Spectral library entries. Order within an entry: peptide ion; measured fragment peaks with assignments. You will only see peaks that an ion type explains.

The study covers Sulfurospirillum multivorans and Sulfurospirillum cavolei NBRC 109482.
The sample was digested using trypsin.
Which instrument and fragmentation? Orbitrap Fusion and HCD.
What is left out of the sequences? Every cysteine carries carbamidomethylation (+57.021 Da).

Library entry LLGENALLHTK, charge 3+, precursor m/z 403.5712
mz 129.103 abund 150 <y1-H2O>
mz 130.087 abund 88 <y1-NH3>
mz 143.118 abund 44 <int(LG-CO)>
mz 147.113 abund 134 <y1>
mz 157.134 abund 39 <int(AL-CO)>
mz 158.093 abund 103 <int(NA-CO)>
mz 159.077 abund 470 <int(GE-CO)>
mz 171.113 abund 127 <int(LG)>
mz 185.129 abund 34 <int(AL)>
mz 186.088 abund 105 <int(NA)>
mz 187.072 abund 398 <int(GE)>
mz 199.181 abund 999 <a2>
mz 223.156 abund 46 <int(LH-CO)>
mz 226.083 abund 68 <int(EN-H2O)>
mz 227.176 abund 168 <b2>
mz 230.150 abund 67 <y2-H2O>
mz 239.114 abund 234 <int(HT)>
mz 244.093 abund 51 <int(EN)>
mz 248.161 abund 352 <y2>
mz 251.151 abund 319 <int(LH)>
mz 282.145 abund 27 <int(LGE-H2O)>
mz 283.104 abund 39 <int(GEN-H2O)>
mz 284.197 abund 26 <b3>
mz 297.120 abund 39 <int(ENA-H2O)>
mz 299.172 abund 119 <int(NAL)>
mz 300.156 abund 56 <int(LGE)>
mz 301.115 abund 244 <int(GEN)>
mz 315.131 abund 26 <int(ENA)>
mz 334.188 abund 24 <int(LHT-H2O)>
mz 341.717 abund 28 <y6^2>
mz 352.199 abund 115 <int(LHT)>
mz 364.235 abund 125 <int(LLH)>
mz 367.210 abund 320 <y3-H2O>
mz 372.152 abund 148 <int(GENA)>
mz 385.220 abund 588 <y3>
mz 390.225 abund 30 <y7-NH3^2>
mz 398.738 abund 54 <y7^2>
mz 412.256 abund 31 <int(NALL)>
mz 414.199 abund 37 <int(LGEN)>
mz 435.273 abund 50 <int(ALLH)>
mz 454.255 abund 59 <y8-H2O^2>
mz 465.284 abund 47 <int(LLHT)>
mz 480.294 abund 181 <y4-H2O>
mz 482.766 abund 24 <y9-H2O^2>
mz 483.259 abund 26 <y9-NH3^2>
mz 491.771 abund 75 <y9^2>
mz 498.305 abund 542 <y4>
mz 527.284 abund 35 <b5>
mz 548.313 abund 24 <y10^2>
mz 570.326 abund 23 <a6>
mz 581.295 abund 35 <b6-NH3>
mz 593.379 abund 88 <y5-H2O>
mz 598.322 abund 51 <b6>
mz 611.390 abund 417 <y5>
mz 664.417 abund 62 <y6-H2O>
mz 682.427 abund 291 <y6>
mz 778.460 abund 62 <y7-H2O>
mz 779.442 abund 82 <y7-NH3>
mz 796.470 abund 334 <y7>
mz 925.514 abund 36 <y8>
mz 964.526 abund 29 <y9-H2O>
mz 965.510 abund 29 <y9-NH3>
mz 982.535 abund 133 <y9>
Confidence in the match: 0.99

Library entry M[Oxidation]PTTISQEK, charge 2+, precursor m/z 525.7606
mz 129.102 abund 327 <y1-H2O>
mz 130.086 abund 157 <y1-NH3>
mz 147.113 abund 372 <y1>
mz 181.097 abund 504 <b2-CH4SO>
mz 217.100 abund 151 <a2>
mz 245.095 abund 449 <b2>
mz 258.145 abund 142 <y2-H2O>
mz 276.155 abund 208 <y2>
mz 404.216 abund 85 <y3>
mz 452.243 abund 137 <y8^2>
mz 491.246 abund 759 <y4>
mz 493.761 abund 999 <precursor-CH4SO^2>
mz 516.756 abund 112 <precursor-H2O^2>
mz 604.329 abund 370 <y5>
mz 705.378 abund 586 <y6>
mz 788.414 abund 344 <y7-H2O>
mz 806.428 abund 647 <y7>
mz 840.409 abund 94 <b8-CH4SO>
mz 903.478 abund 413 <y8>
Confidence in the match: 0.99